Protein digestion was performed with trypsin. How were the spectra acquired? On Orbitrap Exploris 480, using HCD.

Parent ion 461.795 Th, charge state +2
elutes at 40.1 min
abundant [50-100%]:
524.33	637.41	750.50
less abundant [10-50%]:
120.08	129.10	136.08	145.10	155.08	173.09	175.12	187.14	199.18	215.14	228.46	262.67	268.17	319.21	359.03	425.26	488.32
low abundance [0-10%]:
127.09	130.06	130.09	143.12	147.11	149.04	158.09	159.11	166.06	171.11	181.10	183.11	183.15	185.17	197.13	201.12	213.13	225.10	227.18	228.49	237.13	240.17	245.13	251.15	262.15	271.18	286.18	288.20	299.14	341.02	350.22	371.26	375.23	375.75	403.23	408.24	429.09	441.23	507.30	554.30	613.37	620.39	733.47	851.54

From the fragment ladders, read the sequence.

Precursor (2+) at m/z 461.795: neutral mass 921.575 Da.

Beginning at water plus a proton (19.018), read the y ions from the C-terminus:
y1 175.12: +156.10 = R
y2 288.20: +113.08 = L/I
y3 425.26: +137.06 = H
y4 524.33: +99.07 = V
y5 637.41: +113.08 = L/I
y6 750.50: +113.09 = L/I
y7 851.54: +101.04 = T
Delta mass, final y ion to intact peptide (MH+): 71.04 = A

b series, N-terminal end first, starting from the mass of a proton (1.007):
b2 173.09: +172.08 = tentatively A + T, order unknown
b3 286.18: +113.09 = L/I

Calculated mass 921.576 Da; matched peptide ATLIVHLR. The ladders do not distinguish L from I.

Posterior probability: 99%
Peak annotations: y1+ (175.12) | y2+ (288.20) | y3+ (425.26) | y4+ (524.33) | y4++ (262.67) | y5+ (637.41) | y5++ (319.21) | y6+ (750.50) | y6++ (375.75) | y7+ (851.54) | b2+ (173.09) | b3+ (286.18) | y1-NH3+ (158.09) | y2-NH3+ (271.18) | y3-NH3+ (408.24) | y4-NH3+ (507.30) | y5-NH3+ (620.39) | y6-NH3+ (733.47) | b2-H2O+ (155.08) | b3-H2O+ (268.17) | a2+ (145.10) | int. TL-CO (187.14) | int. TL-H2O (197.13) | int. LI-CO (199.18) | int. TL (215.14) | int. LI (227.18) | int. VH (237.13) | int. HL (251.15) | int. IVH (350.22)